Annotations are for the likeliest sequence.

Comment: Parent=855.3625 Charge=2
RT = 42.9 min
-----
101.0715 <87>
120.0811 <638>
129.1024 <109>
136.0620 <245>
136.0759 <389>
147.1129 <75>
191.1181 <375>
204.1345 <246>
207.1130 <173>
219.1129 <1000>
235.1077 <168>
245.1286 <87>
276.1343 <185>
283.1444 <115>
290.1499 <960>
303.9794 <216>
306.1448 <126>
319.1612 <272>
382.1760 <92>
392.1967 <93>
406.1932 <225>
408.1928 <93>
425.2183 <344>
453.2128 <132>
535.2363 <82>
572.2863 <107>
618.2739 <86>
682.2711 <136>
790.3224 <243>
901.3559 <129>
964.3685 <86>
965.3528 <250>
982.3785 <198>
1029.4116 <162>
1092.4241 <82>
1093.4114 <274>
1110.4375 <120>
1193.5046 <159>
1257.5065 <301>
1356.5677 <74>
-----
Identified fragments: 101.0715 [immonium Q] | 120.0811 [immonium F] | 129.1024 [y1-H2O] | 136.0759 [immonium Y] | 147.1129 [y1] | 191.1181 [a2] | 204.1345 [y2] | 207.1130 [internal AY-CO] | 219.1129 [b2] | 235.1077 [internal AY] | 276.1343 [internal FQ] | 290.1499 [b3] | 306.1448 [internal AAY] | 319.1612 [y3] | 382.1760 [internal AYF] | 406.1932 [y4] | 425.2183 [a4] | 453.2128 [b4] | 535.2363 [y5] | 618.2739 [y6-CH4SO] | 682.2711 [y6] | 790.3224 [y8-CH4SO] | 964.3685 [y9-H2O] | 965.3528 [y9-NH3] | 982.3785 [y9] | 1092.4241 [y10-H2O] | 1093.4114 [y10-NH3] | 1110.4375 [y10] | 1193.5046 [y11-CH4SO] | 1257.5065 [y11] | 1356.5677 [y12-CH4SO]
Hits:
#1 FAAYFQQGDM(ox)ESN(deam)GK, near certain, 99%
PTMs: oxidation on M10 and deamidation on N13 | Chemical formula: C74H104N18O27S | Calculated monoisotopic mass: 1708.7039 Da | Matched intensity: 86% | Backbone bonds with an ion: 11 of 14 | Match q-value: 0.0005 | Source protein: Glucose-6-phosphate isomerase (Gpi, P06745) | Protein positions: 348-362 | Organism: Mus musculus | Neutral mass: 1708.710 Da | Order taken from the database: F1-A2, Q7-D9

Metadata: The origin of the sample is Mus musculus. Experimental condition: material: brain hemisphere dissociated cells; genotype: wild type (R6/2 littermate); treatment: not cross-linked; extract: oligo(dT) pull-down of RNA-bound peptides; method: Q Exactive HF, C18 nanoLC, DDA. The peptides result from digestion with trypsin. These are HCD spectra.